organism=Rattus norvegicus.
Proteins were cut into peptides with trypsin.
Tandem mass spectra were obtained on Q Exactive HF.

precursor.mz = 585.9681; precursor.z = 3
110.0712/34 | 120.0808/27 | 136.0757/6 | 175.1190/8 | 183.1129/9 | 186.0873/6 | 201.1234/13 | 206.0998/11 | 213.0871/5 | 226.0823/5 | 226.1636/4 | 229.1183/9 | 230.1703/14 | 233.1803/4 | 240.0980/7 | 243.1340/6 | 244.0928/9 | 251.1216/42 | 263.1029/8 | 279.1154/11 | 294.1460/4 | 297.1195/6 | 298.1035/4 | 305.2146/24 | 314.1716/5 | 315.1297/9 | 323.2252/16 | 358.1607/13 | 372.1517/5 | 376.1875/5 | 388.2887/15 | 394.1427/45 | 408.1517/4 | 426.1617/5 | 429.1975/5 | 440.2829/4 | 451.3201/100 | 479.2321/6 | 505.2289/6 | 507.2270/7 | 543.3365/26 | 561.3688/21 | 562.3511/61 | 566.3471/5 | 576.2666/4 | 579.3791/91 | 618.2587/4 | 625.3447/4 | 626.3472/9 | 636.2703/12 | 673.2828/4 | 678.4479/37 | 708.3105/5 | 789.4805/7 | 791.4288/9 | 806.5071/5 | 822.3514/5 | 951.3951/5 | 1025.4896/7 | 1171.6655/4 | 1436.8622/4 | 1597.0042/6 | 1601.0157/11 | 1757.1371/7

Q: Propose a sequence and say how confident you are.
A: MFDLEANEQVQK(tmtpro)
Estimated confidence: near certain
Lower-ranked matches: none found

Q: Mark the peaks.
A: y1 at 451.3201, y2 at 579.3791, y2-NH3 at 562.3511, b3 at 394.1427, a2 at 251.1216, y3 at 678.4479, imm F at 120.0808, intact tag at 305.2146, y2-H2O at 561.3688, int DL-CO at 201.1234, int DLE at 358.1607, b5 at 636.2703, b2 at 279.1154, int DL at 229.1183, int EAN at 315.1297, int NE at 244.0928, int FD at 263.1029, y4-NH3 at 789.4805, b4 at 507.2270, int EAN-H2O at 297.1195, int LE at 243.1340, a4 at 479.2321, int AN at 186.0873, int FDLE at 505.2289, y4 at 806.5071, int DLEA at 429.1975, int NEQ at 372.1517, int NE-H2O at 226.0823, int FDL at 376.1875, int LEA at 314.1716, y1++ at 226.1636, y8++ at 625.3447, b5-H2O at 618.2587

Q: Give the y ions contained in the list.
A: y1, y2, y3, y4 and y8.

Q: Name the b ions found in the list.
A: b2, b3, b4 and b5.